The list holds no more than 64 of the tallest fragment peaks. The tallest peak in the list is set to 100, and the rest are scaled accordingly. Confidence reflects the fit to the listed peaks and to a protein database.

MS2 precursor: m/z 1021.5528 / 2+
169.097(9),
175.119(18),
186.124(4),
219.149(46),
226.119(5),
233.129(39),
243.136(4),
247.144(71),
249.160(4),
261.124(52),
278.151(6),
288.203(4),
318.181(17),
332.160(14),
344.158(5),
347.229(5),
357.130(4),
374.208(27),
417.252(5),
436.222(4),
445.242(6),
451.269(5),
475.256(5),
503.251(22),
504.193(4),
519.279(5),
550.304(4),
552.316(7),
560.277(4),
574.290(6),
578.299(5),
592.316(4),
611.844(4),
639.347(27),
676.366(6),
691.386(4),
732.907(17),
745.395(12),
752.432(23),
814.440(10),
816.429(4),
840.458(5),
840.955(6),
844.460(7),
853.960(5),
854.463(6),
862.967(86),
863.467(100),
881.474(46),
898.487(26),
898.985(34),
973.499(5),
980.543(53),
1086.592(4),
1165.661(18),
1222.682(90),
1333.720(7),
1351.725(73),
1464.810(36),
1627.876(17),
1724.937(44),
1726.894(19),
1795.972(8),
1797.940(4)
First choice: VFAPYLEGK[Carbamidomethyl]VEISTYLR
Reliability: 75%
Observed mass: 2041.091 Da
Identified fragments: 863.47: y7-H2O, 1222.68: y10, 862.97: y14²⁺, 1351.73: y11, 247.14: b2, 980.54: y8, 261.12: int PY, 881.47: y7, 219.15: a2, 1724.94: y14, 233.13: int PY-CO, 1464.81: y12, 898.99: y15²⁺ 13C, 374.21: int PYL, 639.35: y5, 898.49: y15²⁺, 752.43: y6, 503.25: int PYLE, 175.12: y1, 1165.66: y9, 1627.88: y13, 732.91: y12²⁺, 318.18: b3, 332.16: int APY, 745.40: int PYLEGK[Carbamidomethyl], 814.44: y13²⁺, 169.10: int AP, 1795.97: y15, 552.32: y4, 1333.72: y11-H2O, 854.46: y14-H2O²⁺ 13C, 676.37: y11²⁺, 853.96: y14-H2O²⁺, 451.27: y3, 578.30: b5, 691.39: b6, 288.20: y2, 611.84: y10²⁺, 560.28: int PYLEG, 243.14: int LE, 550.30: a5

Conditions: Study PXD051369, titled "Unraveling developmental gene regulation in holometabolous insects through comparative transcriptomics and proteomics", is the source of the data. Material from Bombyx mori was analysed. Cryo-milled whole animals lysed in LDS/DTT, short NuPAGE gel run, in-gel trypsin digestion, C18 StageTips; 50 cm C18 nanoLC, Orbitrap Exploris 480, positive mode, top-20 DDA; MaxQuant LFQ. The sample: material: whole animal; time: egg, freshly laid (white); stage: egg. The protease used was trypsin. Spectra were acquired by HCD fragmentation; the instrument was Orbitrap Exploris 480.